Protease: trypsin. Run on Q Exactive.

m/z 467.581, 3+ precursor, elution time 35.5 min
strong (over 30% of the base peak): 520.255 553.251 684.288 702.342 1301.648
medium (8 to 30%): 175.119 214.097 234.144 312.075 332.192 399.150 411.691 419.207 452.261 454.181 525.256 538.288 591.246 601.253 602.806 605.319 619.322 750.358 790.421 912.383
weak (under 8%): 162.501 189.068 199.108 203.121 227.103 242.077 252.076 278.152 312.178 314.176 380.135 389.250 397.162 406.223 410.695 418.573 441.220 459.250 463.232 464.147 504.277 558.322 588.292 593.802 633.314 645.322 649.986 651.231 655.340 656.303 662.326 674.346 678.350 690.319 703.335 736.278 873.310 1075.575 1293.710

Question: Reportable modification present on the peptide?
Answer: None.

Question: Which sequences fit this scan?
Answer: VPEGDLGKEIESK (confidence 0.99)

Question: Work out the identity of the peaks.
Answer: 234.14 = y2, 399.15 = internal-PEGD, 452.26 = y8^2, 459.25 = y4-17, 463.23 = b9^2, 538.29 = y10^2, 588.29 = y5-17, 593.80 = y11-18^2, 602.81 = y11^2, 605.32 = y5, 790.42 = y7, 1075.58 = y10, 1301.65 = y12

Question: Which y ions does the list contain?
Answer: y2, y5, y7, y8, y10, y11 and y12.

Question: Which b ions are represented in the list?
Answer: b9.